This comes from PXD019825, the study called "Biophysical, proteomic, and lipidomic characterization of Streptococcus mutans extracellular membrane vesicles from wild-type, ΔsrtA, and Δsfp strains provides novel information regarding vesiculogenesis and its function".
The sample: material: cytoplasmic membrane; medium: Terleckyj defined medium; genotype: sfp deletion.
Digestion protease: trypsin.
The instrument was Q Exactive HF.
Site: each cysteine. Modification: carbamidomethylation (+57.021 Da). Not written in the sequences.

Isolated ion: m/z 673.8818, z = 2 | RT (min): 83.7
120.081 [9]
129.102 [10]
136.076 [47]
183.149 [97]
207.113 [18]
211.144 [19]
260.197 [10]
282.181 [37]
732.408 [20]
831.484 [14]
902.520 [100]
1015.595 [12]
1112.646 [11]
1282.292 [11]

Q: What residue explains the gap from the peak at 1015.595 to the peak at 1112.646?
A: Between the peaks lies a gap of 97.051, matching proline (P), for which the residue mass is 97.053.

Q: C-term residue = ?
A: Lysine, written K.

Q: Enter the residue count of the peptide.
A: It contains 12 residues.

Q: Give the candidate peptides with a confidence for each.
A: YAPIAVTIEELK
P(correct): 99%
Runners-up: n/a

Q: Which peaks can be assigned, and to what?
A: 260.197 (y2); 732.408 (y6); 831.484 (y7); 902.520 (y8); 1015.595 (y9); 1112.646 (y10); 129.102 (y1-18); 207.113 (a2); 183.149 (internal PI-28); 211.144 (internal PI); 282.181 (internal API); 136.076 (imm(Y))

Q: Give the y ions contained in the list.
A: y2, y6, y7, y8, y9 and y10.

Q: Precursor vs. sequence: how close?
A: With a calculated m/z of 673.8819, the error comes to -0.2 ppm.

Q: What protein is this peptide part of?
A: GBS Bsp-like repeat-containing protein (IGS65_004940, A0AAX1K053), residues 244 to 255; it is shared, with other genes numbering 1.

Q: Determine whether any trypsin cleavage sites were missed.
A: The peptide contains none.